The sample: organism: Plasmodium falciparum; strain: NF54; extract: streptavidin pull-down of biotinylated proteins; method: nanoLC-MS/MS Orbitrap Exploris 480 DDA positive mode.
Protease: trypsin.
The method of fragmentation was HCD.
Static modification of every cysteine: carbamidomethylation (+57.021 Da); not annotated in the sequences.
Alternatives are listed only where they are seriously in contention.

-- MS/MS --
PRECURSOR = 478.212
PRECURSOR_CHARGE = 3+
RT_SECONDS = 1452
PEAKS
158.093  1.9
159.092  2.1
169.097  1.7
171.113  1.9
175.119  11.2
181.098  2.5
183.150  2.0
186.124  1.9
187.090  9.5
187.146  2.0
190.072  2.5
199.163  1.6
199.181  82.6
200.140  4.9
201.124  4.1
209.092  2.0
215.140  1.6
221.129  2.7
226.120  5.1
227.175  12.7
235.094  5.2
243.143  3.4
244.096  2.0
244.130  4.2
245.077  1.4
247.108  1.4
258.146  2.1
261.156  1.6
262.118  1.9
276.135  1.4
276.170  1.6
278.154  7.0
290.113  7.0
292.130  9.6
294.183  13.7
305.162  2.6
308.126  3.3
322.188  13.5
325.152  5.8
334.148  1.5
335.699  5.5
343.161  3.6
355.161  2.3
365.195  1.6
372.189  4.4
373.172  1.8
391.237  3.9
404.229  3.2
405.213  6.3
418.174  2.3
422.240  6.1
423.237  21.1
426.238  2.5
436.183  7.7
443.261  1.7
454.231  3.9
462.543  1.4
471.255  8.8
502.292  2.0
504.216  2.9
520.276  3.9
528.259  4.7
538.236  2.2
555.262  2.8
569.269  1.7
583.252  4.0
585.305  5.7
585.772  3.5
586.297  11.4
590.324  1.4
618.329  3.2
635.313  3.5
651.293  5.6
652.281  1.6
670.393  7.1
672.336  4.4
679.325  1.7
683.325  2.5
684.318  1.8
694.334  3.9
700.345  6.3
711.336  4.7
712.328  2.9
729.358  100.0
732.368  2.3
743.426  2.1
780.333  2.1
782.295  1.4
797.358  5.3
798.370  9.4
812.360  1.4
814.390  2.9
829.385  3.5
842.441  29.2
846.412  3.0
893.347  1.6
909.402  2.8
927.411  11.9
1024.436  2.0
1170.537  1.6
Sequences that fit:
#1 MMDKEYDELMK | high
Modifications: none
Formula: C60H97N13O21S3
Theoretical neutral mass: 1431.6084 Da
Bonds covered: 9 of 10
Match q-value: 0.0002
Measured neutral mass: 1431.614 Da
Order not fixed by the main ion series: M10-K11
Peak annotations: 927.411 y7 | 798.370 y6 | 278.154 y2 | 651.293 y10^2 | 235.094 a2 | 528.259 y8^2 | 520.276 y4 | 391.237 y3 | 635.313 y5 | 585.772 y9^2 | 909.402 y7-H2O | 1170.537 y9 | 245.077 b2-H2O
Likely also present: IIGSYQFK [z=2] - 227.175 b2 | 294.183 y2 | 422.240 y3 | 585.305 y4 | 672.336 y5 | 729.358 y6 | 842.441 y7